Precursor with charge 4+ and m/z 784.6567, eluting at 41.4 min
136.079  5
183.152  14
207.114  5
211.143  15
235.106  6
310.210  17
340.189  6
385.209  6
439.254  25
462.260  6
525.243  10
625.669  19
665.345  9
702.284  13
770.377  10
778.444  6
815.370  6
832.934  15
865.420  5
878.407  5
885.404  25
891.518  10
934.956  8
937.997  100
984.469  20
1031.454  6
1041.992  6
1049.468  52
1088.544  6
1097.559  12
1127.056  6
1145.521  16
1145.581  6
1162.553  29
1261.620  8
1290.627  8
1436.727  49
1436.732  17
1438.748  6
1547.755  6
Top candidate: YAIIC(cam)QENGLVPIVEPEILVDGNHSIDK
Posterior probability: 0.90
Monoisotopic mass: 3134.5958 Da; Error: +0.6 ppm; Matched intensity: 73%; Bonds covered: 12 of 27
Assigned peaks: 462.260 y(4) | 770.377 y(7) | 885.404 y(8) | 984.469 y(9) | 1097.559 y(10) | 1436.732 y(13) | 832.934 y(15)^2 | 937.997 y(17)^2 | 625.669 y(17)^3 | 235.106 b(2) | 878.407 b(7) | 1049.468 b(9) | 1162.553 b(10) | 1261.620 b(11) | 1547.755 y(14)-H2O | 1031.454 b(9)-H2O | 1145.521 b(10)-NH3 | 207.114 a(2) | 211.143 int. PI | 310.210 int. LVP | 385.209 int. LVDG | 439.254 int. PIVE | 665.345 int. PIVEPE | 136.079 imm. Y

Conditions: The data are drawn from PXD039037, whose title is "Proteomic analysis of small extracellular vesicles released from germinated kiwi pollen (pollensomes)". This sample is of Actinidia chinensis origin. Recorded for this sample: material: extracellular vesicles from pollen; treatment: germinated pollen; medium: germination medium (10% sucrose, boric acid, calcium nitrate). The digesting enzyme was trypsin. Acquisition was done on TripleTOF 6600.